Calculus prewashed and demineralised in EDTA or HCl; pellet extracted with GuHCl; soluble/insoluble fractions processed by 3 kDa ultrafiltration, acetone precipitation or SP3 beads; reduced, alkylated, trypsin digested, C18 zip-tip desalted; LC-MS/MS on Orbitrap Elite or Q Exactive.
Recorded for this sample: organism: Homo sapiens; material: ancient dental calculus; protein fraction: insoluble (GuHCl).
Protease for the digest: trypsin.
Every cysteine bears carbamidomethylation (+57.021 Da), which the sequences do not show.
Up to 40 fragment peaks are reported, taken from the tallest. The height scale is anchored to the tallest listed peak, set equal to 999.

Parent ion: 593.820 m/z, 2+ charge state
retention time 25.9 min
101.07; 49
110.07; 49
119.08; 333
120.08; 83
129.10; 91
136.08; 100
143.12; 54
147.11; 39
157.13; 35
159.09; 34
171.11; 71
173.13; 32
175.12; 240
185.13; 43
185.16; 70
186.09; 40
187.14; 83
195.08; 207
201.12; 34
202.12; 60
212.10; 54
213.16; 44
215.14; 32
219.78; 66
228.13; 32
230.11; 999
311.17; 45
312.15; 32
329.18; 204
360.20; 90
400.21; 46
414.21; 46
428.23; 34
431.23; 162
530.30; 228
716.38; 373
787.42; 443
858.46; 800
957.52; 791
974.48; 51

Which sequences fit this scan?
TQVAAWVAGQR (99%)

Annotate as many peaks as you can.
175.12 = y1; 360.20 = y3; 431.23 = y4; 530.30 = y5; 716.38 = y6; 787.42 = y7; 858.46 = y8; 957.52 = y9; 230.11 = b2; 329.18 = b3; 400.21 = b4; 414.21 = y4-NH3; 212.10 = b2-H2O; 311.17 = b3-H2O; 312.15 = b3-NH3; 202.12 = a2; 143.12 = internal VA-CO; 171.11 = internal VA; 186.09 = internal GQ; 228.13 = internal QV; 428.23 = internal VAAW; 101.07 = immonium Q; 159.09 = immonium W